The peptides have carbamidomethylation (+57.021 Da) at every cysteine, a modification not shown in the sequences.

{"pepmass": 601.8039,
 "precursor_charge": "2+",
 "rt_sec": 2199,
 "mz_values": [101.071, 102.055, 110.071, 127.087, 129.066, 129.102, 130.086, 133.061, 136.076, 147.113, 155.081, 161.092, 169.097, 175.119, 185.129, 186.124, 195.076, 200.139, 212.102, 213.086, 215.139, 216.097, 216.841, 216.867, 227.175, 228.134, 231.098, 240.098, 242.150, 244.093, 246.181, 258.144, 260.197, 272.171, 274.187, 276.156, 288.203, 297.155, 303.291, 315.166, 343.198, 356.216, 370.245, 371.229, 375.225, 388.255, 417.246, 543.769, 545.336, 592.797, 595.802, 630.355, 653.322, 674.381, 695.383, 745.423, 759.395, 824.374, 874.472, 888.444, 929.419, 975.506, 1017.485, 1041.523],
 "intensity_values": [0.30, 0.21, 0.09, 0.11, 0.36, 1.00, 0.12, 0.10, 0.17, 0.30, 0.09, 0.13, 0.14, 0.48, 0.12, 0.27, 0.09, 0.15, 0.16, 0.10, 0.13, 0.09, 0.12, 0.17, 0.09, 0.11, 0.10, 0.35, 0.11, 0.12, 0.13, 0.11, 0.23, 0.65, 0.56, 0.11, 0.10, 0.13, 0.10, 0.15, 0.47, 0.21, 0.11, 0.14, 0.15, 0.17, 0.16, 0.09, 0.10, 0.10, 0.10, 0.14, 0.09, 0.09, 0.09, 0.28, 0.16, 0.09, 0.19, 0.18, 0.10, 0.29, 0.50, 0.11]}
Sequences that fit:
* GKEEELQDVR 0.99
PTMs: none | Elemental formula: C49H83N15O20 | Theoretical neutral mass: 1201.5939 Da | Precursor error: -0.5 ppm | Matched intensity: 28% | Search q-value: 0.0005 | Protein's organism: Homo sapiens | Neutral mass: 1201.593 Da | Stretches of unproven order: G1-K2, L6-D8
Assignments:
101.071	imm(Q)
102.055	imm(E)
169.097	b2-NH3
175.119	y1
186.124	b2
274.187	y2
297.155	b3-H2O
315.166	b3
592.797	precursor-H2O 2+
630.355	y5
759.395	y6
888.444	y7
929.419	b8
1017.485	y8

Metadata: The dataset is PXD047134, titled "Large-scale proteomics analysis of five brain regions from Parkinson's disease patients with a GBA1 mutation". Organism of origin: Homo sapiens. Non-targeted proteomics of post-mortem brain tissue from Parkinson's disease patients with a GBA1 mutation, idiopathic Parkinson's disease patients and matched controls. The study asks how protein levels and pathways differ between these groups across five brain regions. Conditions of this sample: material: brain tissue; clinical group: idiopathic Parkinson's disease. Protease: trypsin. The measurements used Q Exactive HF as the mass spectrometer and HCD for fragmentation.